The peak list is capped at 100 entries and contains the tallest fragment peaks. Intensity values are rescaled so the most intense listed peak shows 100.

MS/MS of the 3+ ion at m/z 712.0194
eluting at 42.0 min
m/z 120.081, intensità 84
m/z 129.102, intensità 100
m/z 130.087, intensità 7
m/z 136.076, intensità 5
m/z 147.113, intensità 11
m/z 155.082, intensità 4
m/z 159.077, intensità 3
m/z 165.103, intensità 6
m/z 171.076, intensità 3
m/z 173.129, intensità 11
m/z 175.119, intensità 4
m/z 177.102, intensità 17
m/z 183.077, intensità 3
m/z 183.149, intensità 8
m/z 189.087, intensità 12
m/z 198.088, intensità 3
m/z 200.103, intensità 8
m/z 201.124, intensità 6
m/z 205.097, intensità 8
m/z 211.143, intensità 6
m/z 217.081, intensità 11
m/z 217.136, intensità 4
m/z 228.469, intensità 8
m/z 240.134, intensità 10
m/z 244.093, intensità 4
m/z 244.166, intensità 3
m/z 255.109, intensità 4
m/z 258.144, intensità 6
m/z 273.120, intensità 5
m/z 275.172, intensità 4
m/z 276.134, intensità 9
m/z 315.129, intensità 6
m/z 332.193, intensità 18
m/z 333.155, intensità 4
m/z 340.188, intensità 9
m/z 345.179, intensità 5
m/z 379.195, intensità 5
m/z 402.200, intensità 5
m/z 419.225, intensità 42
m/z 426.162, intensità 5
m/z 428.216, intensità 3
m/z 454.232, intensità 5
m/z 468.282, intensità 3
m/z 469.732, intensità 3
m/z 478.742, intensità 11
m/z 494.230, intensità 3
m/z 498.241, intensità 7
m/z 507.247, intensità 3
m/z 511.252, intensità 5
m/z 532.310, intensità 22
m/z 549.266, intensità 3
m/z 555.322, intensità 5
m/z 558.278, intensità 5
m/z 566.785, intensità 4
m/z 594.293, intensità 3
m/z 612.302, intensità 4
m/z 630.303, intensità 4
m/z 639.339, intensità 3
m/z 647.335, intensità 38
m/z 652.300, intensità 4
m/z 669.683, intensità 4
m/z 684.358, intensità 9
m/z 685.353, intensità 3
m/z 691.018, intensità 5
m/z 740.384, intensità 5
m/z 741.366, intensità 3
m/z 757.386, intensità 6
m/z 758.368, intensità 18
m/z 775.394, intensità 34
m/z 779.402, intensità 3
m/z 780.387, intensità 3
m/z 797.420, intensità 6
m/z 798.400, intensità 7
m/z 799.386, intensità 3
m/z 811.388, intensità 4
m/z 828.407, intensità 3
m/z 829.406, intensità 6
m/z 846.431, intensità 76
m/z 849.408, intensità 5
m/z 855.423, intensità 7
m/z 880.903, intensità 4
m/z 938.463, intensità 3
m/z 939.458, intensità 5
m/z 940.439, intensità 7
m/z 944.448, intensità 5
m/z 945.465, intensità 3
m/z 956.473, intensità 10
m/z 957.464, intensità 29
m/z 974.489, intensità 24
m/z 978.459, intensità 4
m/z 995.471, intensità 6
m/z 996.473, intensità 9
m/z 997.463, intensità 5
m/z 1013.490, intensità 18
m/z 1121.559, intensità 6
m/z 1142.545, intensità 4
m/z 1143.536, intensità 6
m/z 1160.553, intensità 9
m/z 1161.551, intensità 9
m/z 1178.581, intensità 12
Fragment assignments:
mz,ion
147.11,y1
275.17,y2
332.19,y3
419.23,y4
532.31,y5
647.34,y6
775.39,y7
846.43,y8
974.49,y9
1121.56,y10
1178.58,y11
217.08,b2
345.18,b3
684.36,b6
798.40,b7
855.42,b8
428.22,b8(2+)
956.47,b9
478.74,b9(2+)
1013.49,b10
507.25,b10(2+)
1160.55,b11
129.10,y1-H2O
130.09,y1-NH3
258.14,y2-NH3
402.20,y4-NH3
757.39,y7-H2O
758.37,y7-NH3
379.20,y7-H2O(2+)
829.41,y8-NH3
957.46,y9-NH3
1161.55,y11-NH3
780.39,b7-H2O
938.46,b9-H2O
469.73,b9-H2O(2+)
995.47,b10-H2O
996.47,b10-NH3
498.24,b10-H2O(2+)
1142.55,b11-H2O
1143.54,b11-NH3
849.41,b16-H2O(2+)
189.09,a2
159.08,internal-GT
173.13,internal-IS-CO
177.10,internal-GF-CO
183.15,internal-PL-CO
200.10,internal-QA
201.12,internal-IS
205.10,internal-GF
211.14,internal-PL
244.09,internal-EN
255.11,internal-NGT-H2O
273.12,internal-NGT
276.13,internal-FQ
315.13,internal-AQD
333.16,internal-GFQ
340.19,internal-PLE
454.23,internal-PLEN
468.28,internal-EKPL
511.25,internal-PLENG
612.30,internal-PLENGT
120.08,immonium F
Top candidate: SEKPLENGTGFQAQDISGQK (99%)
Calculated monoisotopic mass: 2133.0338 Da
Bond coverage: 16 of 19
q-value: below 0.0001
Protein match: E3 SUMO-protein ligase RanBP2 (RANBP2, P49792)
Taxon: Homo sapiens

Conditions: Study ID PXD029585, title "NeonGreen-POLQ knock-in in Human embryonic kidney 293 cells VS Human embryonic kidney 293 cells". The sample was prepared from Homo sapiens. Sample details: strain: HEK-293T; material: nuclear extract; extract: mNeonGreen-Trap immunoprecipitation. Proteolysis was carried out with trypsin. Which instrument and fragmentation? Orbitrap Exploris 480 and HCD.